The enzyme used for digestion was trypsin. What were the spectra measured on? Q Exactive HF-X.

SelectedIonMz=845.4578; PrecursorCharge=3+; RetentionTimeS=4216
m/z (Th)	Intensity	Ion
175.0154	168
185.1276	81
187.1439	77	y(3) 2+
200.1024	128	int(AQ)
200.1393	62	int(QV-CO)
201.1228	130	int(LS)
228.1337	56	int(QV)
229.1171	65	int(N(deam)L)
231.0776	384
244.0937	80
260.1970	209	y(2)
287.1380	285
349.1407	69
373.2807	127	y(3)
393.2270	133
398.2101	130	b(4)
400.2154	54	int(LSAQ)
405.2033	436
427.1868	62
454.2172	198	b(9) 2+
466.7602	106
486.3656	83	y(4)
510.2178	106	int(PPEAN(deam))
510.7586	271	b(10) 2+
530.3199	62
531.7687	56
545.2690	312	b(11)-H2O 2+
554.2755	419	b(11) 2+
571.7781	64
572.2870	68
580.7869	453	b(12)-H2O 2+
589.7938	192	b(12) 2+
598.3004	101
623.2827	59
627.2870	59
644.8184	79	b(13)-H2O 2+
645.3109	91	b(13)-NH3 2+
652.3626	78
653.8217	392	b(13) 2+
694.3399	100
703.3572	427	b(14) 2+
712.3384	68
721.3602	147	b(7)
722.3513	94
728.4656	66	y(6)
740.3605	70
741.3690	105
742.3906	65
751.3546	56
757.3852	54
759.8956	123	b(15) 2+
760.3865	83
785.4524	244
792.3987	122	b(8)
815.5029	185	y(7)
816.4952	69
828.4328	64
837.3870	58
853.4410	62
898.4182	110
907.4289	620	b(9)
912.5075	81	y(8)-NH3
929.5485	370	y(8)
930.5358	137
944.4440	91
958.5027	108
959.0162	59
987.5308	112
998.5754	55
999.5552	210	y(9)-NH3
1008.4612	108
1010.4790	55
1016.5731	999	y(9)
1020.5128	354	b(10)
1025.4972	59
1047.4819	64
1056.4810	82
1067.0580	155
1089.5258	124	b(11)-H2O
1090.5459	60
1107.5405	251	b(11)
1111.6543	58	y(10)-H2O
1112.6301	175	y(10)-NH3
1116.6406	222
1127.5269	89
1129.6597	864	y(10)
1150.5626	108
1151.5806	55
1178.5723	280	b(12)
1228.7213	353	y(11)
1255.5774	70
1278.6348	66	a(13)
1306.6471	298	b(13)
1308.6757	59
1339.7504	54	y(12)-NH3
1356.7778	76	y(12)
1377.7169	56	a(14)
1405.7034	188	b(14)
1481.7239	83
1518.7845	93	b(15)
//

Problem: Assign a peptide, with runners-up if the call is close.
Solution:
1. RPGSPPEAN(deam)LSAQVLSNSNQLLLK, probability 99%

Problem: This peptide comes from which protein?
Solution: Kin of IRRE-like protein 1 (Kirrel1, A0A9J7F5C7), residues 384 to 407.

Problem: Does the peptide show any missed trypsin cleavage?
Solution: No site was missed.

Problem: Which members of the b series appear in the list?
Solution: b4, b7, b8, b9, b10, b11, b12, b13, b14 and b15.